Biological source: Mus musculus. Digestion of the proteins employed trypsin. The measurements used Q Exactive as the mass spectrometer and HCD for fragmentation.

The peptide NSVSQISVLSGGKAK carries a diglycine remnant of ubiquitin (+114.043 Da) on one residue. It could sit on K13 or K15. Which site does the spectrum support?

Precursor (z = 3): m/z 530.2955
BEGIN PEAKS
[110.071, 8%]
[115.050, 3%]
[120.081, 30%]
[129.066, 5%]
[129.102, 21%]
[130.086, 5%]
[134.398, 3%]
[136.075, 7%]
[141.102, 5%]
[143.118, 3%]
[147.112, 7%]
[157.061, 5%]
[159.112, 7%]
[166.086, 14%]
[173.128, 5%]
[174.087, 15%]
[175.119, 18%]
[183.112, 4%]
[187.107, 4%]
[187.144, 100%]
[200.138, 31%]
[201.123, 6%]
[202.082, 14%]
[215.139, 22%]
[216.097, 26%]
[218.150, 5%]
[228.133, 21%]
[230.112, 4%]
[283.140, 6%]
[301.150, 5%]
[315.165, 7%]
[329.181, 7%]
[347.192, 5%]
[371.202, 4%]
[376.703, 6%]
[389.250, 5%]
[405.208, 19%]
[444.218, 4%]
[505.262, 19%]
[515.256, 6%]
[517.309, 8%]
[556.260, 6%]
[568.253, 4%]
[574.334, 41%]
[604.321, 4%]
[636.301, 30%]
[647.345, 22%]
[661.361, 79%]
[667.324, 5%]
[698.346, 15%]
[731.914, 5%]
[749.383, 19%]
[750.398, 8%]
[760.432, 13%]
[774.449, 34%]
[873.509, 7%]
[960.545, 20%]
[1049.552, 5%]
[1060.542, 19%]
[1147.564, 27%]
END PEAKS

A fit to y1 at 147.112 and y2 at 218.150 is obtained with K13 and not with K15. Result: site K13, NSVSQISVLSGGK(+114.04)AK.

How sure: 0.99
Interpreted peaks:
- y6, 661.361
- y5, 574.334
- y7, 774.449
- y2-H2O, 200.138
- y1-H2O, 129.102
- y9, 960.545
- b7-H2O, 698.346
- a2, 174.087
- b2, 202.082
- y4, 517.309
- internal VSQ, 315.165
- y1, 147.112
- y8, 873.509
- internal SQI, 329.181
- y2-NH3, 201.123
- b3-H2O, 283.140
- y1-NH3, 130.086
- b3, 301.150
- y2, 218.150
- internal GK(+114.04)A, 371.202
- internal SGGK(+114.04), 444.218